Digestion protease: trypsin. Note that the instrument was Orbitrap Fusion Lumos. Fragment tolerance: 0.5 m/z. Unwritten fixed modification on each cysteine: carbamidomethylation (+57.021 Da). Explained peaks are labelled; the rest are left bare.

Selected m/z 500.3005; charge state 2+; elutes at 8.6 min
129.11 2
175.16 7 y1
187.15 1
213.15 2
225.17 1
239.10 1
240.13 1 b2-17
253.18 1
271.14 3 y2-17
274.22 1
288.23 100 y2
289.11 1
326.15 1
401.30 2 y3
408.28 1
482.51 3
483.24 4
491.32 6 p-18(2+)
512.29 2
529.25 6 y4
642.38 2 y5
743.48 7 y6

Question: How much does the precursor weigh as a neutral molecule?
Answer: 998.586 Da, from (m/z − 1.00728) × 2.

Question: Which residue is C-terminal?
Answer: The residue is arginine (R).

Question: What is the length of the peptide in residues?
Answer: Its length is 8 residues.

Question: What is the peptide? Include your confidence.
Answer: QQTIQLLR
Confidence in the match: 99%

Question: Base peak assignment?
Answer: m/z 288.23 is due to y2, that is, the last 2 residues (LR), charge 1+.

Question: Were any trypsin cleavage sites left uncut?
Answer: Missed sites: 0.

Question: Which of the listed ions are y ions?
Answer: y1, y2, y3, y4, y5 and y6.

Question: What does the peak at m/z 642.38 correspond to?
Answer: m/z 642.38: y5, the last 5 residues (IQLLR), charge 1+.